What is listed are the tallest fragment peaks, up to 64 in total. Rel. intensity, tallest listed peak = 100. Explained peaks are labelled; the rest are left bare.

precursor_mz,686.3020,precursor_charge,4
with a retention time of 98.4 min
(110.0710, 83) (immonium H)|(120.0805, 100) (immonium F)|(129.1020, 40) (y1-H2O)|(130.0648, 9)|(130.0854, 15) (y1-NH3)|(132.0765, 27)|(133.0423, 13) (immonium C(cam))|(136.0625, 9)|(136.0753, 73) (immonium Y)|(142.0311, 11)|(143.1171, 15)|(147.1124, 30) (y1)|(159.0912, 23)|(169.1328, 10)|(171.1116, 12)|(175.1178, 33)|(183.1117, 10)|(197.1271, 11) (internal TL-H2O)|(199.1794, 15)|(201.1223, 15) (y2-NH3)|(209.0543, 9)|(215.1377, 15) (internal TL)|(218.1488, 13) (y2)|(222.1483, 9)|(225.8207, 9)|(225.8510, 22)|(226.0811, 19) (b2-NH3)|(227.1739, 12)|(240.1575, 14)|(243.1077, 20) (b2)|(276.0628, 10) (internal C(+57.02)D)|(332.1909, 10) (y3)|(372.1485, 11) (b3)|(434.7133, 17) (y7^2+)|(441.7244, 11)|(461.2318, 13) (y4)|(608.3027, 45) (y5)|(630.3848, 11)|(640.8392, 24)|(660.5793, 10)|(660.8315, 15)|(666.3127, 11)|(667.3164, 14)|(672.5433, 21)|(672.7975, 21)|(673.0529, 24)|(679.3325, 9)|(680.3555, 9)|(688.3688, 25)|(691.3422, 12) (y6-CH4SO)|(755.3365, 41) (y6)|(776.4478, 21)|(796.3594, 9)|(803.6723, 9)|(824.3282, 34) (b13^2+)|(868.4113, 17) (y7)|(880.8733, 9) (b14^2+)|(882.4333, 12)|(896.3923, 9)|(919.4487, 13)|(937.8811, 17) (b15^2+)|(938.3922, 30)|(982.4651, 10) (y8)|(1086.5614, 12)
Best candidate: NQEYETLDHLEC(+57.02)DLNLM(+15.99)FENAK - 99%
Modifications: carbamidomethylation on C12 and oxidation on M17; Formula: C116H176N30O43S2; Intensity explained: 55%; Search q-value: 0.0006; Taxon: Homo sapiens; Order not fixed by the main ion series: N1-Q2, Y4-D13

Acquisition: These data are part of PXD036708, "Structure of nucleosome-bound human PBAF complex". The sample is from Homo sapiens. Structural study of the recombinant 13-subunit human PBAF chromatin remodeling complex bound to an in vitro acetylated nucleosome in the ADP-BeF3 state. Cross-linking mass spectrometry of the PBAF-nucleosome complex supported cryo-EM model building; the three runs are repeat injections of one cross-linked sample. Conditions of this sample: strain: Expi293F; material: purified recombinant PBAF complex bound to acetylated nucleosome; treatment: DSS cross-linking with ADP-BeF3. The digestion used trypsin. Spectra were acquired by HCD fragmentation; the instrument was Q Exactive.